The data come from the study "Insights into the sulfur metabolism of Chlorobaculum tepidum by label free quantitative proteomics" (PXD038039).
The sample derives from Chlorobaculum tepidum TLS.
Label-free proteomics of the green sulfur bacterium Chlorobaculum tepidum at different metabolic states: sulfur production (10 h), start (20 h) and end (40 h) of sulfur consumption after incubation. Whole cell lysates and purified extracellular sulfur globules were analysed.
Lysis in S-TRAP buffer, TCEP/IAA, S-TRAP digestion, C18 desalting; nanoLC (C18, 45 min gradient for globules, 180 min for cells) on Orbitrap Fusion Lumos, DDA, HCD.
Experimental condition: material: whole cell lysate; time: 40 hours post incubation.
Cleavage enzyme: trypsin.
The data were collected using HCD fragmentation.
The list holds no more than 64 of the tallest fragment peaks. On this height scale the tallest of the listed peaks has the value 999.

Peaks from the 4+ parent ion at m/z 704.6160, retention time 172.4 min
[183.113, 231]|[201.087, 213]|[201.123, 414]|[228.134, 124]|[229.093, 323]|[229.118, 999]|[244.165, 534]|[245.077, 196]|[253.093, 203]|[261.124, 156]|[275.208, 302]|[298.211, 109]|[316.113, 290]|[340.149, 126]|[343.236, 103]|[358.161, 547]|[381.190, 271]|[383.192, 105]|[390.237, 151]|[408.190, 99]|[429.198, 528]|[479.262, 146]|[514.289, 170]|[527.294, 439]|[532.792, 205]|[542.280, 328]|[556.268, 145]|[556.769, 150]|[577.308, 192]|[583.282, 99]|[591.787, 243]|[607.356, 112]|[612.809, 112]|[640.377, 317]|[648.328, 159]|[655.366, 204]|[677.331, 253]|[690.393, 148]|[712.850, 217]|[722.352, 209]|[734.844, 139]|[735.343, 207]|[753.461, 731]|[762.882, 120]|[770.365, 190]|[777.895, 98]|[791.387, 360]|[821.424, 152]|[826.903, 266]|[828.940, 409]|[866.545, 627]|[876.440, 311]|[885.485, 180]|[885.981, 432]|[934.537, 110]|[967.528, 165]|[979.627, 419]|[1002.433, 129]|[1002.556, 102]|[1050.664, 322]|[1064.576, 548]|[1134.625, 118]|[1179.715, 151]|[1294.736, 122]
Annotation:
b2+: 229.12
y9+: 1064.58
b3+: 358.16
y2+: 244.17
int(DELA): 429.20
a2+: 201.12
b13++: 791.39
b5+: 542.28
b15++: 876.44
b14++: 826.90
int(PSFLNY): 722.35
y9++: 532.79
a5+: 514.29
y8+: 967.53
b3-H2O+: 340.15
y3+: 343.24
Call: LDELAEQFIRDHNAVPSFLNYVPK - 90%
PTMs: none | Calculated monoisotopic mass: 2814.4341 Da | Mass error: +0.3 ppm | Matched intensity: 36% | Backbone bonds with an ion: 9 of 23 | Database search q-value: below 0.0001 | Taxon: Chlorobaculum tepidum | Precursor neutral mass: 2814.435 Da | Order not fixed by the main ion series: L1-D2, L4-A5, E6-N13, S17-Y21, P23-K24